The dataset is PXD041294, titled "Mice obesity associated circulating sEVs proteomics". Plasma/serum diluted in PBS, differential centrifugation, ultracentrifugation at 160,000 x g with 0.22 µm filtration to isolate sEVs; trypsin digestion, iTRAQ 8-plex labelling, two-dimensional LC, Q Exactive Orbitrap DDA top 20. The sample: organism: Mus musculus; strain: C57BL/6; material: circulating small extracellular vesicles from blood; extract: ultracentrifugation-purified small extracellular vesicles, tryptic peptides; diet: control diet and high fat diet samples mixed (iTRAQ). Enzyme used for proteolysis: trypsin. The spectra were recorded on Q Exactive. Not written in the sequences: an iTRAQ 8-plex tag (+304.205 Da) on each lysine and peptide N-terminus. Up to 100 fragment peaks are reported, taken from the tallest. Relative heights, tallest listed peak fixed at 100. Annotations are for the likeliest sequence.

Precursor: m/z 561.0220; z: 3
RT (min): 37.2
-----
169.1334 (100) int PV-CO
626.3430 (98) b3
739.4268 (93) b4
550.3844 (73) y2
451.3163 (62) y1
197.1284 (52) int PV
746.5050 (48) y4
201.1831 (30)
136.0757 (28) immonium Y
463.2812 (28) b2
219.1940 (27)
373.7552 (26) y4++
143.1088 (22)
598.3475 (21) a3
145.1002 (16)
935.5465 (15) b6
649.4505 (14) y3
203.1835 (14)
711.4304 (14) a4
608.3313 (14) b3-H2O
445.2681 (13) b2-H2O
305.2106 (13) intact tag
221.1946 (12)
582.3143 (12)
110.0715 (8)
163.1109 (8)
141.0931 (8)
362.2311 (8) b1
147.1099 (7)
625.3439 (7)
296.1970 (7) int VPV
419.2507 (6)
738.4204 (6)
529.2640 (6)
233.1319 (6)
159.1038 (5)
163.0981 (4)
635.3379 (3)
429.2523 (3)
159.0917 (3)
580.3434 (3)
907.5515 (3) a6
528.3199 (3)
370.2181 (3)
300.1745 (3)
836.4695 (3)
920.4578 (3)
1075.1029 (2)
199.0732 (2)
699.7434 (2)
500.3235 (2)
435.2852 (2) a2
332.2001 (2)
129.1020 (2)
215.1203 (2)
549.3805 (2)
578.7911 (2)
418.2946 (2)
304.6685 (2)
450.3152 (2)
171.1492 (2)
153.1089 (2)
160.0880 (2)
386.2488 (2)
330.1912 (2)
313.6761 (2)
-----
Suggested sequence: GTYIPVPVVK
ID confidence: secure, 99%
Modified residues: only the fixed ones | Molecular formula: C66[13C]14H133N17[15N]2O19 | Calculated mass: 1680.0436 Da | Precursor error: +0.4 ppm | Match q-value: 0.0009 | Measured neutral mass: 1680.044 Da | Order not shown by the fragments: P5-V6